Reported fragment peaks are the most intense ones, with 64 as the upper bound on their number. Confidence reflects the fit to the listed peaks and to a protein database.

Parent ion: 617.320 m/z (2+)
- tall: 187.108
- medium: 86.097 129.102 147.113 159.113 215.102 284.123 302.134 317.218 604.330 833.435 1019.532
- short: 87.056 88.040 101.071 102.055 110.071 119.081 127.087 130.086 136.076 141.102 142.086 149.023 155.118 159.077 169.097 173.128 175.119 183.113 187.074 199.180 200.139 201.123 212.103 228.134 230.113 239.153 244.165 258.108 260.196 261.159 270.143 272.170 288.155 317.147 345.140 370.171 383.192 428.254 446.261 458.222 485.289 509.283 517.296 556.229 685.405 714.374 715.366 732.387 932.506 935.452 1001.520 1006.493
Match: DVSVTQSAEGIK (confidence 99%)
Modifications: none
Molecular formula: C51H88N14O21
Theoretical neutral mass: 1232.6248 Da
Observed mass: 1232.625 Da
Residues the ladder does not order: D1-V2
Peaks accounted for:
- 187.108: a2
- 833.435: y8
- 284.123: b3-18
- 215.102: b2
- 86.097: immonium L/I
- 604.330: y6
- 129.102: y1-18
- 1019.532: y10
- 317.218: y3
- 147.113: y1
- 302.134: b3
- 230.113: internal-TQ
- 130.086: y1-17
- 517.296: y5
- 446.261: y4
- 732.387: y7
- 715.366: y7-17
- 932.506: y9
- 1001.520: y10-18
- 201.123: internal-VT
- 345.140: internal-SAEG
- 101.071: immonium Q
- 383.192: b4-18
- 288.155: internal-SVT
- 173.128: internal-VT-28
- 159.077: internal-SA
- 258.108: internal-AEG
- 317.147: internal-TQS
- 428.254: y4-18
- 102.055: immonium E
- 212.103: internal-TQ-18
- 88.040: a1
- 260.196: y2
- 270.143: internal-SVT-18
- 714.374: y7-18
- 183.113: internal-VT-18

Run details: Sampled organism(s): Schistosoma mansoni. Conditions of this sample: material: male posterior third (back end); time: adult, 45 days after mouse infection; sex: male. The digest was prepared with trypsin.